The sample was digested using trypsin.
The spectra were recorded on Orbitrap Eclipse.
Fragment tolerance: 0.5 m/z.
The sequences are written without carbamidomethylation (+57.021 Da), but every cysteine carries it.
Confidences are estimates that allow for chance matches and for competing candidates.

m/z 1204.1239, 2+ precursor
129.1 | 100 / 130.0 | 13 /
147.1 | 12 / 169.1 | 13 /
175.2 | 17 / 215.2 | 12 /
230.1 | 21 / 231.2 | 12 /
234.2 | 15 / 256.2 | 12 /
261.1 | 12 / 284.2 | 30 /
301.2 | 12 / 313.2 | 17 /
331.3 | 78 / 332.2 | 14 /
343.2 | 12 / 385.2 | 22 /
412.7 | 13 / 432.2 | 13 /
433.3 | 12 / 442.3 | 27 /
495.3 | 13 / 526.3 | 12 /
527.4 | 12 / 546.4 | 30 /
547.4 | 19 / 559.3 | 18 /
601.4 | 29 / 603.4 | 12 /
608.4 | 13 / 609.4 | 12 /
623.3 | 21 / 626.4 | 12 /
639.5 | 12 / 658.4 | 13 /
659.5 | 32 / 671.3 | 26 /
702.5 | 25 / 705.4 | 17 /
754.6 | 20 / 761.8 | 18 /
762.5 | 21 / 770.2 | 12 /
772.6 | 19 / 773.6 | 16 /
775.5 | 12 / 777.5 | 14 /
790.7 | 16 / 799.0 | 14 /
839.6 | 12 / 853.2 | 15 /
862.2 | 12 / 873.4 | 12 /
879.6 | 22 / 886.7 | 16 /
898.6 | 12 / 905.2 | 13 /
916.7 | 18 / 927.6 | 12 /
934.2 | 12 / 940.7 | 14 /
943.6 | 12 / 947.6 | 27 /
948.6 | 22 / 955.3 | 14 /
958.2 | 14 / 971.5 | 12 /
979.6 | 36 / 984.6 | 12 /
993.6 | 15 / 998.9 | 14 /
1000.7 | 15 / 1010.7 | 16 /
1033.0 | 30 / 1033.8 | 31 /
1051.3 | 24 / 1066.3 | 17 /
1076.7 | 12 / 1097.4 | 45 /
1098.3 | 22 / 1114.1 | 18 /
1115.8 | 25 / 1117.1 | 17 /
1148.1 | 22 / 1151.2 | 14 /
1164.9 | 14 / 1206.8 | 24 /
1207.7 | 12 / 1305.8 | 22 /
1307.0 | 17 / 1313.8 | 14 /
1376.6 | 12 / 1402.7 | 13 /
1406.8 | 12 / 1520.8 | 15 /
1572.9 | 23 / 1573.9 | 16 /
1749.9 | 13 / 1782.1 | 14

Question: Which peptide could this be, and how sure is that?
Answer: ITKPWTTDTTFDDIILSQPSK
Reliability: 99%

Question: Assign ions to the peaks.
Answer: 147.1 is y1, 234.2 is y2, 331.3 is y3, 546.4 is y5, 659.5 is y6, 772.6 is y7, 1000.7 is y9, 1115.8 is y10, 790.7 is y14++, 1782.1 is y16, 984.6 is y17++, 1097.4 is y19++, 215.2 is b2, 343.2 is b3, 626.4 is b5, 943.6 is b8, 129.1 is y1-H2O, 442.3 is y4-NH3, 754.6 is y7-H2O, 608.4 is b5-H2O

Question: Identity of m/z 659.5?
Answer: m/z 659.5 represents y6, namely the last 6 residues (LSQPSK), charge 1+.